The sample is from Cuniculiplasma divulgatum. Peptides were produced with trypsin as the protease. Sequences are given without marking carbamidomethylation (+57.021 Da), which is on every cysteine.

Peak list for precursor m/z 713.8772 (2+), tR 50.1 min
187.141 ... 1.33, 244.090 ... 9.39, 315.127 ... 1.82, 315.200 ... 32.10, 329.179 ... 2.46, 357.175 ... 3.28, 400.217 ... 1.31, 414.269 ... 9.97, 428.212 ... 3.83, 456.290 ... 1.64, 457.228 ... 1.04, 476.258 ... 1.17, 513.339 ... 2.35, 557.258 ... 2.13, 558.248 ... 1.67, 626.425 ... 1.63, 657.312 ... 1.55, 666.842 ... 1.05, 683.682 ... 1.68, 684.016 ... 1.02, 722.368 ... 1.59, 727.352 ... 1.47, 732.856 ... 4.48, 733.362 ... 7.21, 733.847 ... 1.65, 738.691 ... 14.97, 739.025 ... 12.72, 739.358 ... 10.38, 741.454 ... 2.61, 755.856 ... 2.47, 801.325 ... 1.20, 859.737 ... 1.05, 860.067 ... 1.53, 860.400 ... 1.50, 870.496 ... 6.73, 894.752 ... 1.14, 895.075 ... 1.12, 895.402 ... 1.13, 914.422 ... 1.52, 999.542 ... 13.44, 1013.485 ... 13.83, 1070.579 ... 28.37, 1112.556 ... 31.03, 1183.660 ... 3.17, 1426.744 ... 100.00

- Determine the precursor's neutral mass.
  1425.740 Da, which is the difference m/z − 1.00728 multiplied by 2.

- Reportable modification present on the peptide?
  No modifications to list.

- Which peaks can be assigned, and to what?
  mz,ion
244.090,b3
315.200,y3
357.175,b4
400.217,a5
414.269,y4
428.212,b5
457.228,internal EDIV
513.339,y5
557.258,b6
626.425,y6
741.454,y7
801.325,b8
870.496,y8
914.422,b9
999.542,y9
1013.485,b10
1070.579,y10
1112.556,b11
1183.660,y11
1426.744,prec

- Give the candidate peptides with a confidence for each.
  GGEIAEEDIVVPAK
Certainty: almost certain
Also possible: -